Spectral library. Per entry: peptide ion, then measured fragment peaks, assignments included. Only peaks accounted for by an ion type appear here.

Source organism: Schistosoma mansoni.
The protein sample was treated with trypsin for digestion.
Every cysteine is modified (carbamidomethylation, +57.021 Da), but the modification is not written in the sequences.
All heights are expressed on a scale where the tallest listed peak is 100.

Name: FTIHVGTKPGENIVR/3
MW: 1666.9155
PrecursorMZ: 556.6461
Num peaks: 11
120.0810 46 Imm-F
175.1187 39 y1
221.1275 16 a2
231.1137 13 b2-H2O
249.1219 23 b2
687.3756 35 y6
756.4022 56 b7
784.4309 100 y7
1070.5948 35 y10
1169.6562 18 y11
1306.7253 32 y12
Probability: 0.99

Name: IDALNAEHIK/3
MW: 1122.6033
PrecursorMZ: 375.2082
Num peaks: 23
84.0811 6 Imm-K-NH3
86.0965 100 Imm-L/I
88.0394 3 Imm-D
110.0712 11 Imm-H
129.1018 5 y1-H2O
130.0860 4 y1-NH3
147.1123 6 y1
157.1332 21 internal AL-CO
159.0760 9 internal DA-CO
185.1281 4 internal AL
187.0710 5 internal DA
201.1231 15 a2
223.1545 3 internal HI-CO
229.1179 3 b2
251.1490 3 internal HI
260.1962 2 y2
267.1081 2 internal EH
338.1448 3 internal AEH
397.2546 4 y3
452.1867 5 internal NAEH
597.3345 4 y5
694.3506 2 y6-NH3
711.3750 6 y6
Probability: 0.99

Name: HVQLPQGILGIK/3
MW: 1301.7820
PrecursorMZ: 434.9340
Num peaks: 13
110.0712 100 Imm-H
129.1020 53 y1-H2O
130.0862 31 y1-NH3
147.1127 46 y1
237.1346 28 b2
260.1967 15 y2
317.2181 17 y3
341.2180 37 internal VQL
347.1820 91 b3-H2O
365.1930 34 b3
430.3002 18 y4
478.2776 48 b4
600.4070 23 y6
Probability: 0.99